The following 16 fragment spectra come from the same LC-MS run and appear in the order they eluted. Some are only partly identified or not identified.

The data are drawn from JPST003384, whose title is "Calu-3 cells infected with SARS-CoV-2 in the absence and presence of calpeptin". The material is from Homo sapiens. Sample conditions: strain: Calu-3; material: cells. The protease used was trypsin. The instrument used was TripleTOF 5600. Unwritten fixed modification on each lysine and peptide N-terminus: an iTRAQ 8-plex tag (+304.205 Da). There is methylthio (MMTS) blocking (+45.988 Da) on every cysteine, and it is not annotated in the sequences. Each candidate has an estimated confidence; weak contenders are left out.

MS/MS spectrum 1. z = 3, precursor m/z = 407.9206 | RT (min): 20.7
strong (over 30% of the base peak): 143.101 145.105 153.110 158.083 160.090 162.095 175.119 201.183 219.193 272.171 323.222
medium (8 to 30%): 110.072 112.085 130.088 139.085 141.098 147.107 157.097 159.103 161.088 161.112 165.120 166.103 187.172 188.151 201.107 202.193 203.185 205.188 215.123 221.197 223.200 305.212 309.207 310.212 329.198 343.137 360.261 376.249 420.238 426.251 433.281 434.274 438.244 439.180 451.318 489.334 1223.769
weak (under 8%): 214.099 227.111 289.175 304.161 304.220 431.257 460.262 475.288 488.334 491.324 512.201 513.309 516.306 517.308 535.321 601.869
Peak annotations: -
Possible peptides: not identified

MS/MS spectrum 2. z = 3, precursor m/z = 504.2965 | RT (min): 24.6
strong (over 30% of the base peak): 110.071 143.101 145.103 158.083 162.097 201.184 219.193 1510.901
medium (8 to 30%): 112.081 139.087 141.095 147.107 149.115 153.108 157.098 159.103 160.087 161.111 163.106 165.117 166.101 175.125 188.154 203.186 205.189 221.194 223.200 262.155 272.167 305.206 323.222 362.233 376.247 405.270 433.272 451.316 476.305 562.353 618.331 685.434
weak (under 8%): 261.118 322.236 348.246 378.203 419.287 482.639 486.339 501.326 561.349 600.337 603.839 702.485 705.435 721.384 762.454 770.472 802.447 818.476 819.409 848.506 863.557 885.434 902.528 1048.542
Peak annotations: -
Possible peptides: no reliable match

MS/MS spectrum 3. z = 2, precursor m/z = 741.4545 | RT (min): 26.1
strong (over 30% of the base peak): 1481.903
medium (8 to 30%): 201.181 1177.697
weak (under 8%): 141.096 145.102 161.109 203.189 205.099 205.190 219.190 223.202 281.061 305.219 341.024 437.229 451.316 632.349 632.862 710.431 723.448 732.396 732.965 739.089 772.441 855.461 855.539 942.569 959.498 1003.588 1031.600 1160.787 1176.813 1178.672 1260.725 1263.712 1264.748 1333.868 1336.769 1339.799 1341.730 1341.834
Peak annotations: -
Possible peptides: unidentified

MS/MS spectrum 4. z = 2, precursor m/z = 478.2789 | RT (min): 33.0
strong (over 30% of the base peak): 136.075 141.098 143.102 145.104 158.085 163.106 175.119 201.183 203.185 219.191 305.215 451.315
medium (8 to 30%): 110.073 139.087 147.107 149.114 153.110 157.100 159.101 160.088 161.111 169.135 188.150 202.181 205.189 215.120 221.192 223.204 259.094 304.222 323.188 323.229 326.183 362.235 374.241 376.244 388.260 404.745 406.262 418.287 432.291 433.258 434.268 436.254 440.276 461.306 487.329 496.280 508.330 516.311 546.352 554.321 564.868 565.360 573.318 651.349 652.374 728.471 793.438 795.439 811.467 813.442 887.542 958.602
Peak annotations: -
Possible peptides: unassigned

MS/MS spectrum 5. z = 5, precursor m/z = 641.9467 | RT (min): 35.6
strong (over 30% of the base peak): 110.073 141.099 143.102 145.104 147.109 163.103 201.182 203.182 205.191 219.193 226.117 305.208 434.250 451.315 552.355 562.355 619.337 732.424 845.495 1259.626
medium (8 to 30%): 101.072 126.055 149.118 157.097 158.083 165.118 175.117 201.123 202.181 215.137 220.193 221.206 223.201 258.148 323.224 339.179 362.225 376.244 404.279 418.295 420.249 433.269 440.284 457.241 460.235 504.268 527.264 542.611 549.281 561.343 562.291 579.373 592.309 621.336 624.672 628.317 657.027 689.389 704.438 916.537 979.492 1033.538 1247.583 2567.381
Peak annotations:
immonium Q 101.072
immonium H 110.073
y1 175.117
b2 433.269
b4 619.337
b5 732.424
b6 845.495
b7 916.537
Possible peptides:
#1 GAEGILAPQPPPPQQHQERPGAAAIGSAR (about even)

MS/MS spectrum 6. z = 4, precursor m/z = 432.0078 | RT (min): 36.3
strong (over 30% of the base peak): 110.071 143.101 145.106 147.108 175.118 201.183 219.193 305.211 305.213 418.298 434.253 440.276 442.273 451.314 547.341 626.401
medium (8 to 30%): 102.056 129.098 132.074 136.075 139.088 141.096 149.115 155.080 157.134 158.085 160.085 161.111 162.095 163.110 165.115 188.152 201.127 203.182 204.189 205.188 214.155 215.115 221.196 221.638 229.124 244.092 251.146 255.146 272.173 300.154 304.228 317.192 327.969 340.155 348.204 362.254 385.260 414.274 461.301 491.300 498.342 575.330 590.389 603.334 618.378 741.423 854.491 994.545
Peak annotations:
immonium E 102.056
intact tag 305.213
b1 418.298
y5(2+) 440.276
y1 451.314
b2 547.341
a3 590.389
b3 618.378
y6 994.545
Possible peptides:
#1 LEALDANSRK (highly likely)
Mods: only the fixed ones | Monoisotopic mass: 1724.0042 Da | Protein's organism: Homo sapiens

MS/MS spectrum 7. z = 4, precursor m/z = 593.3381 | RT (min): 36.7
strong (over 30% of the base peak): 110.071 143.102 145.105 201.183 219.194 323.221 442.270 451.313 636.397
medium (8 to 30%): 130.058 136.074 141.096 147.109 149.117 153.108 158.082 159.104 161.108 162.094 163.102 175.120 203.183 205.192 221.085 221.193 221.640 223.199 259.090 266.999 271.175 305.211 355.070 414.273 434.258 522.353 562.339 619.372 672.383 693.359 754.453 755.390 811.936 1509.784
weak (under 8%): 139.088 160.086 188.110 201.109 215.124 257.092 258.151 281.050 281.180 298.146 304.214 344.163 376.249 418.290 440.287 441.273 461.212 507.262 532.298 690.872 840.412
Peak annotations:
immonium H 110.071
b1(2+) 221.640
b2(2+) 271.175
intact tag 305.211
a1 414.273
b1 442.270
y1 451.313
y2 522.353
y3-17 619.372
y3 636.397
Possible peptides:
#1 HVAMEMKADINAK (about even)

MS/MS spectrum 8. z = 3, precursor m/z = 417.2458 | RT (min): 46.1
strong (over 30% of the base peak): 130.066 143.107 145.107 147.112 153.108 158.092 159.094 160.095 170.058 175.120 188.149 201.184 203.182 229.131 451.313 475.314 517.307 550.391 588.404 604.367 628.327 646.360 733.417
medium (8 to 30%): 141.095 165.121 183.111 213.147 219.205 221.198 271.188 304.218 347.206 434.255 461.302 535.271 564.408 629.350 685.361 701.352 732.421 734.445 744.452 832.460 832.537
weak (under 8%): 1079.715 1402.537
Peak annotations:
y1-17 158.092
immonium W 159.094
y1 175.120
y2-17 229.131
y3 347.206
y5 517.307
b2 604.367
y6 646.360
b3 733.417
Possible peptides:
#1 LWEVATAR (about even)

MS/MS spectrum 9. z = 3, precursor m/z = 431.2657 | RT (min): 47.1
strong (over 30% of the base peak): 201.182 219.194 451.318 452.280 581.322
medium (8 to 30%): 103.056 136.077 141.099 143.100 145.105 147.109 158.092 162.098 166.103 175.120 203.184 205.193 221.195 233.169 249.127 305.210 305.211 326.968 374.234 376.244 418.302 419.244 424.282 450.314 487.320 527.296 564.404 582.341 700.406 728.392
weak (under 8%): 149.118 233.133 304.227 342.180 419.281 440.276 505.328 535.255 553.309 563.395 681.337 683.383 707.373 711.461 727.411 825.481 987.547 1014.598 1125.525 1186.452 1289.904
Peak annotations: -
Possible peptides: no reliable match

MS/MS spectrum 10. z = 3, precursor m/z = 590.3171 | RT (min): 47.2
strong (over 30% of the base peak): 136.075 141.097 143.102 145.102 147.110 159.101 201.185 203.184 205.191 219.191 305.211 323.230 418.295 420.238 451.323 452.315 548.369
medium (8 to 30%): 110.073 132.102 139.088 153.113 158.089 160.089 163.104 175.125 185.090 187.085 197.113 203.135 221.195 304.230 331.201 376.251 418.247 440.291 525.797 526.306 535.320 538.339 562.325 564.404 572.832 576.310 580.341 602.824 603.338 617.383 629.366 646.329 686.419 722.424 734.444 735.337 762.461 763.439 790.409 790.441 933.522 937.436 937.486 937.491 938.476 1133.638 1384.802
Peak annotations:
y1 132.102
y2 203.135
intact tag 305.211
b3(2+) 331.201
b6(2+) 525.797
b7(2+) 576.310
b8-18(2+) 602.824
b8-17(2+) 603.338
b4 790.441
b5 937.491
b7-18 1133.638
Possible peptides:
#1 RAEEFLTASQEAL (more likely than not)

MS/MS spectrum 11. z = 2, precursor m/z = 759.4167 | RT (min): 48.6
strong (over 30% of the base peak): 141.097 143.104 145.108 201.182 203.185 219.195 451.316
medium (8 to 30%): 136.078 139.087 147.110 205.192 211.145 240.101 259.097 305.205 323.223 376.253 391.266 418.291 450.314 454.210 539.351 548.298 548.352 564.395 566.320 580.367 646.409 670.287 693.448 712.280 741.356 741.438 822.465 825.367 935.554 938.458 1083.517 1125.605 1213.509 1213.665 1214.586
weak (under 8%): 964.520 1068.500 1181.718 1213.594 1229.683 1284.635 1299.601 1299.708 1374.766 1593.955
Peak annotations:
y1 451.316
b1 454.210
y2 580.367
y3 693.448
b4 825.367
y5 935.554
b5 938.458
Possible peptides:
#1 CEELLEK (more likely than not)

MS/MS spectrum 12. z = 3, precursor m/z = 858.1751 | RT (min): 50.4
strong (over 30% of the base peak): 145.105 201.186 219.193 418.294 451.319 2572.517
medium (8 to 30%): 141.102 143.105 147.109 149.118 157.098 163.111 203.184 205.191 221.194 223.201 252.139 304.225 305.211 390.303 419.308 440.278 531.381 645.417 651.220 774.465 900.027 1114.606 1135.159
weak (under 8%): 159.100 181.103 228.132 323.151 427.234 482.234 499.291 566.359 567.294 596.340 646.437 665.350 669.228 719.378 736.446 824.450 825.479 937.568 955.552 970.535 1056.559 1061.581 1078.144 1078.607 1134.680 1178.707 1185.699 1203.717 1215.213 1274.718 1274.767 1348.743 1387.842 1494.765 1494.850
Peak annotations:
intact tag 305.211
a1 390.303
b1 418.294
y1 451.319
b5 774.465
y4-18 824.450
y10(2+) 900.027
b9 1185.699
y5 1274.767
y6 1387.842
parent 2572.517
Possible peptides:
#1 LAGEVARSPLKEFDK (about even)

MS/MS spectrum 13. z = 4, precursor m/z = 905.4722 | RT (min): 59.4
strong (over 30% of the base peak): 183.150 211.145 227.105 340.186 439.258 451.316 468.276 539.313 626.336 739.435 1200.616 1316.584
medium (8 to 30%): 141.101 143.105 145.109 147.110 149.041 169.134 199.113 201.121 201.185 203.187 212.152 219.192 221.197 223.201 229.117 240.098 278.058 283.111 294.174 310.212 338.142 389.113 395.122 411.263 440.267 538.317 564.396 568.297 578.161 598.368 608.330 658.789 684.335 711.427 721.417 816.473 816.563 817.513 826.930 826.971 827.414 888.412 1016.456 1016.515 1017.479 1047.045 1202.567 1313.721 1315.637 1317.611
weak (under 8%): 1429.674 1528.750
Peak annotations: -
Possible peptides: no confident match

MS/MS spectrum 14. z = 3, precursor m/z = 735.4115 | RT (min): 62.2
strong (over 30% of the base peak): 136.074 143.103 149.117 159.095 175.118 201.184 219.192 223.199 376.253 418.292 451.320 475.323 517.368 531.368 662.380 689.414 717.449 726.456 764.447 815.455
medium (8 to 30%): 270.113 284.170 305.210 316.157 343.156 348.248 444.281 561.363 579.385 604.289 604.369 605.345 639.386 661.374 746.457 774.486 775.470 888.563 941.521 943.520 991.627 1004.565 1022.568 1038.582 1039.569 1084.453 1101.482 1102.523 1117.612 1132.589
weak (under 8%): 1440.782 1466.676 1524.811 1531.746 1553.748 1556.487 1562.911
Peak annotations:
y1 175.118
intact tag 305.210
b1 376.253
b2 475.323
b3 604.369
b4 661.374
y7 815.455
y9 943.520
Possible peptides:
#1 AVEGLLDATSGADADLLLR (about even)

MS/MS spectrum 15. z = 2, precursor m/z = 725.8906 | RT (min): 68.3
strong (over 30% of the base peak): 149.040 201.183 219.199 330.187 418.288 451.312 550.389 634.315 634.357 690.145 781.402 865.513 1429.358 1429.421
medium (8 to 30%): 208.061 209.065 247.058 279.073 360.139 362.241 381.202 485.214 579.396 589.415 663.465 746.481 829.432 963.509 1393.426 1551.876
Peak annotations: -
Possible peptides: unassigned

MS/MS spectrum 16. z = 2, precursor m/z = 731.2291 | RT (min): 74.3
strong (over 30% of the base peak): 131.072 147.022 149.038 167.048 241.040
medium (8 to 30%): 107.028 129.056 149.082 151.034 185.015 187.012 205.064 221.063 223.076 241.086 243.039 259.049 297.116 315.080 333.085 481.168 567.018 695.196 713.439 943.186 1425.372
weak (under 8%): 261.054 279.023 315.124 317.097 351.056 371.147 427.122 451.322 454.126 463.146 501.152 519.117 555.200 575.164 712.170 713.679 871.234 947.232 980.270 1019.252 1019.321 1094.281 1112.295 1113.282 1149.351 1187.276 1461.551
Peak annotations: -
Possible peptides: none found